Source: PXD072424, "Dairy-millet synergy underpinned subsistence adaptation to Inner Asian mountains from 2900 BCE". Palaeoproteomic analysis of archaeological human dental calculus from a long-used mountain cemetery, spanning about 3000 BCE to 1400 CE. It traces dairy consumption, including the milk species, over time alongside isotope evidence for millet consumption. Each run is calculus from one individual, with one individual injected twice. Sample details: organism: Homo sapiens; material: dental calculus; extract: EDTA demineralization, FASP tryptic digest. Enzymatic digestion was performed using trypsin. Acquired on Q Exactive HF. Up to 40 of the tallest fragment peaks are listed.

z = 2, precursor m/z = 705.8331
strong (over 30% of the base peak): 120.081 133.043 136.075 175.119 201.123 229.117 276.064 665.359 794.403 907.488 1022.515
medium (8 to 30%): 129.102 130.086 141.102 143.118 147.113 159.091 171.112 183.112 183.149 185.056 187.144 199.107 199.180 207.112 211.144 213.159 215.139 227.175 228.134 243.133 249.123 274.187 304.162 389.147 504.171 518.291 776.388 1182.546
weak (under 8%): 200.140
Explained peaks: {"120.081": "imm. F", "133.043": "imm. C(cam)", "175.119": "y1", "187.144": "internal-TI-CO", "201.123": "a2", "215.139": "internal-TI", "229.117": "b2", "243.133": "internal-IE", "249.123": "internal-FT", "276.064": "internal-C(+57.02)D", "304.162": "y2", "389.147": "b3", "504.171": "b4", "518.291": "y4", "665.359": "y5", "776.388": "y6-H2O", "794.403": "y6", "907.488": "y7", "1022.515": "y8", "1182.546": "y9"}
Best hit: DLC(+57.02)DIEFTIER [99%]
Modifications: carbamidomethylation on C3 | Molecular formula: C60H95N15O22S | Matched intensity: 73% | Cleavages seen: 8 of 10 | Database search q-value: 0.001 | Observed mass: 1409.652 Da | Order not shown by the fragments: D1-L2, T8-I9